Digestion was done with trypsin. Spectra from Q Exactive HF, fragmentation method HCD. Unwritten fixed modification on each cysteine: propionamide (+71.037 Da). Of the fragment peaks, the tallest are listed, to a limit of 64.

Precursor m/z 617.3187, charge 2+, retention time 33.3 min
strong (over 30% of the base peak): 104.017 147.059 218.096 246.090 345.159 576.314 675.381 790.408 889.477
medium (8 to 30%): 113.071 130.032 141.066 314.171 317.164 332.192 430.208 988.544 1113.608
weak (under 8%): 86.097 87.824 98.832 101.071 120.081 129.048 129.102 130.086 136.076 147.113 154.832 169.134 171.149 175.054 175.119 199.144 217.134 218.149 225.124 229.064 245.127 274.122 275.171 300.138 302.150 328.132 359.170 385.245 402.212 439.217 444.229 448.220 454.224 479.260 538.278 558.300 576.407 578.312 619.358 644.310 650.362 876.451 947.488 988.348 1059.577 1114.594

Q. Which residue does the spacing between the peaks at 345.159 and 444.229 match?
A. The gap is 99.070, which matches valine (V), residue mass 99.068.

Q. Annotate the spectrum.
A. imm F 120.081 | y1-H2O 129.102 | y1-NH3 130.086 | a1 147.059 | y1 147.113 | int(VV-CO) 171.149 | int(VV) 199.144 | int(PF-CO) 217.134 | a2 218.096 | y2 218.149 | int(PF) 245.127 | b2 246.090 | y3 275.171 | int(PFG) 302.150 | int(VVD) 314.171 | a3 317.164 | y4 332.192 | b3 345.159 | int(PFGG) 359.170 | int(PFGGA) 430.208 | b4 444.229 | y5 479.260 | y6 576.314 | y7 675.381 | y8 790.408 | y9 889.477 | y10 988.544 | y11 1059.577

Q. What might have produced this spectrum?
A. CAVVDVPFGGAK
Confidence: high

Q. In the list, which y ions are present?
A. y1, y2, y3, y4, y5, y6, y7, y8, y9, y10 and y11.